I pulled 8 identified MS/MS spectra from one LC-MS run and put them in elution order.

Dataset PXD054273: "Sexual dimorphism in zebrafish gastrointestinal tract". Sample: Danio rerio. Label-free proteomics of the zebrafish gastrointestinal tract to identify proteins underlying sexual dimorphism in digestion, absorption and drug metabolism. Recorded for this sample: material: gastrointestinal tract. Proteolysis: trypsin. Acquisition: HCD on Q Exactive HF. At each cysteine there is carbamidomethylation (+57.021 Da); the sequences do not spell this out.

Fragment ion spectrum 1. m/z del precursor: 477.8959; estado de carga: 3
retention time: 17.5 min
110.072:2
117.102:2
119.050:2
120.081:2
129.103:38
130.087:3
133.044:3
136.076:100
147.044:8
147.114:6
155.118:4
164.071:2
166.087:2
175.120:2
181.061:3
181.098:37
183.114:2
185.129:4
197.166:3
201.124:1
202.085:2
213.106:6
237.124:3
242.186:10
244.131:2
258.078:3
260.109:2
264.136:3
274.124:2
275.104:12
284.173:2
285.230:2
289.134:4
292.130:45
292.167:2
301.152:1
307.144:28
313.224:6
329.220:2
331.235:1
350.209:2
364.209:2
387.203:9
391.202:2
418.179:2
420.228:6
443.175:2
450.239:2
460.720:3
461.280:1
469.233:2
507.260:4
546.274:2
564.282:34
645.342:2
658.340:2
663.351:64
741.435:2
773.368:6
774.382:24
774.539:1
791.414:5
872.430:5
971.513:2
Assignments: y1 at 147.11 | y2 at 284.17 | y5 at 658.34 | y6 at 773.37 | y7 at 872.43 | y8 at 971.51 | b2 at 260.11 | y1-H2O at 129.10 | y1-NH3 at 130.09 | b4-H2O at 443.18 | immonium H at 110.07 | immonium C(cam) at 133.04
Shortlist: {"VCNSVVDTCLHK": "fairly confident, 90%"}
Matched intensity: 13%; Backbone bonds with an ion: 7 of 11; Observed mass: 1430.666 Da

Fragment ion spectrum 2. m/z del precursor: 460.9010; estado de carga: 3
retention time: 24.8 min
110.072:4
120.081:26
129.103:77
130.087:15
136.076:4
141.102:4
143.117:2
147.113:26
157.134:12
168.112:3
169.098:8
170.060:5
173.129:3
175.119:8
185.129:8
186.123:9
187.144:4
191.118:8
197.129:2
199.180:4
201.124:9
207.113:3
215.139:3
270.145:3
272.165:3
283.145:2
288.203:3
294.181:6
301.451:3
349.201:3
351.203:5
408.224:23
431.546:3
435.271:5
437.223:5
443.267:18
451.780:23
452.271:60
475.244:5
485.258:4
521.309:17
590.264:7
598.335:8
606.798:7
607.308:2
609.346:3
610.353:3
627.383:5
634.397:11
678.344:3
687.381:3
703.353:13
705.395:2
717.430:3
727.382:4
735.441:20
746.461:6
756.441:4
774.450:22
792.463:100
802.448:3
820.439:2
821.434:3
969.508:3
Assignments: y1 at 175.12 | y2 at 288.20 | y3 at 435.27 | y4 at 598.34 | y5 at 727.38 | y7 at 969.51 | y7++ at 485.26 | y9++ at 606.80 | y10+++ at 437.22 | b2 at 169.10 | b3 at 283.15 | a2 at 141.10 | immonium F at 120.08 | immonium Y at 136.08
Shortlist: {"APNENKEYFLR": "fairly confident, 90%"}
Matched intensity: 13%; Backbone bonds with an ion: 9 of 10; Observed mass: 1379.681 Da

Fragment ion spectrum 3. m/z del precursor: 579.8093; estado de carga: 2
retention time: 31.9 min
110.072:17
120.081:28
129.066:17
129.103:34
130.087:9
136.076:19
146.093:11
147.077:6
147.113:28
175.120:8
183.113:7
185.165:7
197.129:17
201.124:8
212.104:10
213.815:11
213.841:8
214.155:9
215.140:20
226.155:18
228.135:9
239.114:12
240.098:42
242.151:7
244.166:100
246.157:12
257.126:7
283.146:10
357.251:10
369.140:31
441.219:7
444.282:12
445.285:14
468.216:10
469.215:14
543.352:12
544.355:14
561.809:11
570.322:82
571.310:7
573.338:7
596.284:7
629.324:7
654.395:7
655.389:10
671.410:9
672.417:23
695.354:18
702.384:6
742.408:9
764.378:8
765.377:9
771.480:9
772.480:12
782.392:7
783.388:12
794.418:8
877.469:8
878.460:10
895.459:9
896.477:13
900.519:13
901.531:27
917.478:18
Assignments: y1 at 175.12 | y2 at 246.16 | y5 at 573.34 | y6 at 702.38 | y8 at 917.48 | b2 at 242.15 | b8-H2O at 895.46 | a2 at 214.16
Shortlist: {"QLSQEVLDAR": "fairly confident, 90%"}
Matched intensity: 8%; Backbone bonds with an ion: 5 of 9; Observed mass: 1157.604 Da
Likely also present: QQEVQVSLPK (2+, m/z 578.32): y1 at 147.11 | y2 at 244.17 | b2 at 257.13 | y3 at 357.25 | y4 at 444.28 | y5 at 543.35 | y6 at 671.41

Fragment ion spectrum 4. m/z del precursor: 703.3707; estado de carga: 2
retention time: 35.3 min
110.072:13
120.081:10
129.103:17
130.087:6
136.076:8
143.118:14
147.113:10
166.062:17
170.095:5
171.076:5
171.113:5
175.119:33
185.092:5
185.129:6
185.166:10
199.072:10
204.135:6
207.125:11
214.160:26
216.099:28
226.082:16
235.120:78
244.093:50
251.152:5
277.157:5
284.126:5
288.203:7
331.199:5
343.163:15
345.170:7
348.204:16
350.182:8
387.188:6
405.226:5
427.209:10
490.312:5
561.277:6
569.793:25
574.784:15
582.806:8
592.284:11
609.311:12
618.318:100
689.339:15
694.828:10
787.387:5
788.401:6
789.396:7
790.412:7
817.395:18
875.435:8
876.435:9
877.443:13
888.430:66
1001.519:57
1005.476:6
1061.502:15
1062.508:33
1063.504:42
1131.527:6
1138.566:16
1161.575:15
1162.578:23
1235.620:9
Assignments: y1 at 175.12 | y3 at 427.21 | y5 at 689.34 | y6 at 817.40 | y7 at 888.43 | y8 at 1001.52 | y9 at 1138.57 | y9++ at 569.79 | y10 at 1235.62 | y10++ at 618.32 | b2 at 171.11 | b4 at 405.23 | y9-NH3++ at 561.28 | y10-H2O++ at 609.31 | a2 at 143.12 | int(IPH) at 348.20 | immonium H at 110.07 | immonium Y at 136.08
Shortlist: {"GIPHLAQYVHDR": "confident, 99%"}
Matched intensity: 41%; Backbone bonds with an ion: 8 of 11; Observed mass: 1404.727 Da

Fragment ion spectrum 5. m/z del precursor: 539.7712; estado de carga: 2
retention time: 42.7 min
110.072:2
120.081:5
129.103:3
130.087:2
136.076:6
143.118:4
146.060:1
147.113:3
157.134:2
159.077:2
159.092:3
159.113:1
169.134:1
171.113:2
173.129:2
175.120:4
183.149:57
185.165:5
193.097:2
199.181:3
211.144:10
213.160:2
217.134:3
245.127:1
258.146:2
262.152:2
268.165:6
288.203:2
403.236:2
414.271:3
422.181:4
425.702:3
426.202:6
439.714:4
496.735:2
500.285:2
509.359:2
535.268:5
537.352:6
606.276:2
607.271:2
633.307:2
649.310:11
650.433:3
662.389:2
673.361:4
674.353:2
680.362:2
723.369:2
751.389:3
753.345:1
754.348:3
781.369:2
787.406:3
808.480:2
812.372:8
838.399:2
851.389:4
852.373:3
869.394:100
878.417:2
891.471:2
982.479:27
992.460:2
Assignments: y1 at 175.12 | y6 at 781.37 | y7 at 878.42 | y7++ at 439.71 | a2 at 173.13 | immonium F at 120.08
Shortlist: {"ISPGFCLER": "fairly confident, 90%"}
Matched intensity: 5%; Backbone bonds with an ion: 3 of 8; Observed mass: 1077.528 Da

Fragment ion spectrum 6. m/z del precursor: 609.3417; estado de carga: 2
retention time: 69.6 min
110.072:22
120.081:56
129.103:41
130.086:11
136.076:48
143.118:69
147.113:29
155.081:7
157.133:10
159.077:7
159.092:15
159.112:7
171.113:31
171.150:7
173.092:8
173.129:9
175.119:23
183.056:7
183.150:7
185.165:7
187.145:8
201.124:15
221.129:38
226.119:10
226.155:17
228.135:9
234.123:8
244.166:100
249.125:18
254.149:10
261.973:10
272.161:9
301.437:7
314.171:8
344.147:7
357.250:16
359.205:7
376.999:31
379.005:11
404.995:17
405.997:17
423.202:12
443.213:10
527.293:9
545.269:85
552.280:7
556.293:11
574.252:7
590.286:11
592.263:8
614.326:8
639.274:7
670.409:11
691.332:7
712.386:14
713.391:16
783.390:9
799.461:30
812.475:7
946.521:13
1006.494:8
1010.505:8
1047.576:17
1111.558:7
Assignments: y1 at 147.11 | y2 at 244.17 | y3 at 357.25 | y6 at 670.41 | y7 at 799.46 | y8 at 946.52 | y9 at 1047.58 | b2 at 171.11 | b3 at 272.16 | y1-H2O at 129.10 | y1-NH3 at 130.09 | y2-H2O at 226.16 | b3-H2O at 254.15 | a2 at 143.12 | int(DVV) at 314.17 | int(EDV) at 344.15 | int(EDVV) at 443.21 | immonium F at 120.08
Shortlist: {"GITFEDVVIPK": "confident, 99%"}
Matched intensity: 43%; Backbone bonds with an ion: 7 of 10; Observed mass: 1216.669 Da

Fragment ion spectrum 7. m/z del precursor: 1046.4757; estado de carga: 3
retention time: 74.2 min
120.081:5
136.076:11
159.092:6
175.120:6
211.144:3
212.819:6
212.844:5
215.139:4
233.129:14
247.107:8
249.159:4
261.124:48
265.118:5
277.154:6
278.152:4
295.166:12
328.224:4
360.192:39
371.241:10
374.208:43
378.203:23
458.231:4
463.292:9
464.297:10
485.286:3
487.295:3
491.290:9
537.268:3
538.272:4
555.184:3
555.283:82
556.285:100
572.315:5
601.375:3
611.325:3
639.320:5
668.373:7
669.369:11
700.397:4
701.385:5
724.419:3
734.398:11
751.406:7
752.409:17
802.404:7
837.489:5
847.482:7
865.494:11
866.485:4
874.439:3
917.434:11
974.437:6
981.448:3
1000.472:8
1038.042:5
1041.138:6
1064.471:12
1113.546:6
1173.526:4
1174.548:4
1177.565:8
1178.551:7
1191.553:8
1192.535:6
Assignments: y1 at 175.12 | y3 at 371.24 | y4 at 485.29 | y5 at 572.32 | y7 at 802.40 | y8 at 917.43 | y9 at 1064.47 | y10 at 1177.57 | b2 at 277.15 | b3 at 378.20 | b4 at 491.29 | b10 at 1191.55 | y5-NH3 at 555.28 | y5-NH3++ at 278.15 | y9-CH4SO at 1000.47 | b3-H2O at 360.19 | b10-H2O at 1173.53 | a2 at 249.16 | a4 at 463.29 | int(LTL) at 328.22 | immonium Y at 136.08 | immonium W at 159.09
Shortlist: {"YLTLTHSCNTPWADNWLM(+15.99)DTESNPVR": "fairly confident, 90%"}
Matched intensity: 39%; Backbone bonds with an ion: 12 of 25; Observed mass: 3136.405 Da

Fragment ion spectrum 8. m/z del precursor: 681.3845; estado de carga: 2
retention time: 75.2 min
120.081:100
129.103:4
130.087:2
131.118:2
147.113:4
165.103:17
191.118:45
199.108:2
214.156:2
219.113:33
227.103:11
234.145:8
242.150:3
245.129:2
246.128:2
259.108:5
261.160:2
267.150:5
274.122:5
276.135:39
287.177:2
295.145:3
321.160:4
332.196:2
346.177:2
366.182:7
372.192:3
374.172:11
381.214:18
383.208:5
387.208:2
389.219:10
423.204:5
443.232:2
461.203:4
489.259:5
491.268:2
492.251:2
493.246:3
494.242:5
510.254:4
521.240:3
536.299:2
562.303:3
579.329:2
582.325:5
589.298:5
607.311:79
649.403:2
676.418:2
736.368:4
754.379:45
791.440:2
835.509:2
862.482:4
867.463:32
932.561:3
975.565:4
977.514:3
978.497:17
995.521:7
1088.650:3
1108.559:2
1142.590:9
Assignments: y6 at 676.42 | y7 at 791.44 | y8 at 862.48 | y9 at 975.57 | y10 at 1088.65 | b2 at 274.12 | b3 at 387.21 | a2 at 246.13 | immonium F at 120.08
Shortlist: {"LCILADFAIGIR": "fairly confident, 90%"}
Matched intensity: 20%; Backbone bonds with an ion: 5 of 11; Observed mass: 1360.754 Da
Likely also present: AFFQLFPEFSK (2+, m/z 680.85): y1 at 147.11 | b2 at 219.11 | y2 at 234.15 | b3 at 366.18 | y3 at 381.21 | b4 at 494.24 | y4 at 510.25 | y5 at 607.31 | y6 at 754.38 | y7 at 867.46 | y8 at 995.52 | y9 at 1142.59